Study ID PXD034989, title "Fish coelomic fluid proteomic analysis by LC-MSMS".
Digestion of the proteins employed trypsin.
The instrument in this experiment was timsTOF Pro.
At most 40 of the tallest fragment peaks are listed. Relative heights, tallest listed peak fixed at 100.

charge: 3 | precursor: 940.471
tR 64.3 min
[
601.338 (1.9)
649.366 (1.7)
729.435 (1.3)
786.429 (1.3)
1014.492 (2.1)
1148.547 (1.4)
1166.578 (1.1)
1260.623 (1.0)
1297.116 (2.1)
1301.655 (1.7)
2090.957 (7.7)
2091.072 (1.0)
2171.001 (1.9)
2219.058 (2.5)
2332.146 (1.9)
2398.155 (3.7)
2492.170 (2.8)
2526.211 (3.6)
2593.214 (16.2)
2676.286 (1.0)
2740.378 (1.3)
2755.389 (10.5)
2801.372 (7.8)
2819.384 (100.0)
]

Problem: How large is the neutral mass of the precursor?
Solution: Using (m/z − 1.00728) × 3, the mass is 2818.391 Da.

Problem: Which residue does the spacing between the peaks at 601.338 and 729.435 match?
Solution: The separation is 128.097, consistent with lysine (K) at residue mass 128.095.

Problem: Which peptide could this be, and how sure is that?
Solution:
1. LITC(cam)LKPC(cam)TVDEQLM(ox)NTHNIQFK, probability 0.99

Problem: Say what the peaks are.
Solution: 2819.38 [precursor+], 2593.21 [y21+], 2090.96 [y17+], 2398.16 [b20+], 2526.21 [b21+], 2492.17 [y20+], 2219.06 [y18+], 1297.12 [y21++], 2332.15 [y19+], 601.34 [b5+], 2171.00 [b18+], 649.37 [y5+], 1301.66 [b11+], 1148.55 [y9+], 786.43 [y6+], 729.44 [b6+], 1166.58 [y19++]

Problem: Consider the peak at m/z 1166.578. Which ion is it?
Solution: Identity of m/z 1166.578: y19++ - the last 19 residues (LKPCTVDEQLMNTHNIQFK), charge 2+.

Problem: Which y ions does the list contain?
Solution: y5, y6, y9, y17, y18, y19, y20 and y21.

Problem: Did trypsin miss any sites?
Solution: None.

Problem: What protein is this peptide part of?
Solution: Sushi domain-containing protein (LOC115158775, A0A674A7T7, Salmo trutta), residues 345 to 367.